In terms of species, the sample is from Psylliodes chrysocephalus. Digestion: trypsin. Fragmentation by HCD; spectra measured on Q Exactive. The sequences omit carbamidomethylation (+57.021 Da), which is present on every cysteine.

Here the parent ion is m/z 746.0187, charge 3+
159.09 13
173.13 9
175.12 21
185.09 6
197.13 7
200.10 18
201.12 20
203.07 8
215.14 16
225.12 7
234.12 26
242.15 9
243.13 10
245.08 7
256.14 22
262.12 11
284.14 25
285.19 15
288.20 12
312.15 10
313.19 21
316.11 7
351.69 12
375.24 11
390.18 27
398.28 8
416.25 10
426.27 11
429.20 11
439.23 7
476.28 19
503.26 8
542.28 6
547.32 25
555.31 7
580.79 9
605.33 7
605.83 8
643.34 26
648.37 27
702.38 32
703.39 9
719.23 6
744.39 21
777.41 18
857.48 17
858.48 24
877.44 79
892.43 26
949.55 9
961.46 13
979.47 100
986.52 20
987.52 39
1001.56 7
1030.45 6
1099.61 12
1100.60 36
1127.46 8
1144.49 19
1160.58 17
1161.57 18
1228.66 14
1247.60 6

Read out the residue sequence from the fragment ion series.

Converting the precursor at m/z 746.0187 (3+) to neutral mass gives 2235.034 Da.

We read the y series from the C-terminus, starting from water plus a proton (19.018):
y1 175.12: +156.10 = R
y2 288.20: +113.08 = L/I
y3 375.24: +87.04 = S
y4 476.28: +101.04 = T
y5 547.32: +71.04 = A
y6 648.37: +101.05 = T
y7 777.41: +129.04 = E
y8 892.43: +115.02 = D
y9 979.47: +87.04 = S
Gap from the last y ion to MH+: 1256.57 = a stretch that the mass alone does not identify

From the N-terminus, the b series, with one proton (1.007) as its origin:
b 200.10: +199.09 = a gap consistent with A + Q
b 313.19: +113.09 = L/I
b 426.27: +113.08 = L/I
b 555.31: +129.04 = E
b 1030.45: +475.14 = a stretch that the mass alone does not identify
b 1144.49: +114.04 = N

Joining the ladders at b 1144.49 and y 979.47: 113.09 = L/I

So far the sequence reads (199.09 Da)LLE(475.14 Da)NLSDETATSLR, with masses in place of the unread parts. Read L as L or I.

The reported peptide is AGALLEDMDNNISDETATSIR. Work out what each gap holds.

AGA weighs 199.096, for the gap of 199.09.
DMDN weighs 475.137, for the gap of 475.14.
Whole peptide: calculated 2235.033 Da, measured 2235.034.

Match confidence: confident, 99%
Labelled peaks:
| m/z | ion |
|---|---|
| 175.12 | y1 |
| 200.10 | b3 |
| 242.15 | internal GAL |
| 285.19 | a4 |
| 288.20 | y2 |
| 313.19 | b4 |
| 375.24 | y3 |
| 398.28 | a5 |
| 426.27 | b5 |
| 476.28 | y4 |
| 547.32 | y5 |
| 555.31 | b6 |
| 648.37 | y6 |
| 777.41 | y7 |
| 892.43 | y8 |
| 961.46 | y9-H2O |
| 979.47 | y9 |
| 1030.45 | b10 |
| 1127.46 | b11-NH3 |
| 1144.49 | b11 |